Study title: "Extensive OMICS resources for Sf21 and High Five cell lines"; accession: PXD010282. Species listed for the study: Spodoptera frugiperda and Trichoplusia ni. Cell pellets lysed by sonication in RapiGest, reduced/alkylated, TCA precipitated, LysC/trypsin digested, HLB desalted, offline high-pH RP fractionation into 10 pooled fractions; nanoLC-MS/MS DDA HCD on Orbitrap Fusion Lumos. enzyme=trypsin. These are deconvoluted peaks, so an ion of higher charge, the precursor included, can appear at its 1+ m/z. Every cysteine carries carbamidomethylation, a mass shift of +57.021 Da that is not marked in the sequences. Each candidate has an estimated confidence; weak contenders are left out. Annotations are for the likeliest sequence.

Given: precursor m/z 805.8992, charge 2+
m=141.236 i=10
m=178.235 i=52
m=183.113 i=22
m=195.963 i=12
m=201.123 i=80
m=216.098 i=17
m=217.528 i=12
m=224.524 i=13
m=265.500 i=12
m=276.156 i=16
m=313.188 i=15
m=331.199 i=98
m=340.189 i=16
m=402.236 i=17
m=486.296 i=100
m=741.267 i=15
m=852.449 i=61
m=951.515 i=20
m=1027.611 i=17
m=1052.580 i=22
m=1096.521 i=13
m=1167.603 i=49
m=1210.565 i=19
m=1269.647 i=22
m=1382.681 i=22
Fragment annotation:
mz,ion
331.20,y3+
402.24,y4+
852.45,y8+
951.52,y9+
1052.58,y10+
1167.60,y11+
1382.68,y13+
313.19,y3-H2O+
201.12,a2+
216.10,int NT
Putative peptide: EVNTDTVTFTTAPSK
Estimated probability: 0.99
Precursor error: +0.2 ppm; Explained intensity: 53%; Neutral mass: 1609.784 Da; Residues whose order the peaks leave open: E1-V2, N3-T4, T8-T11, P13-K15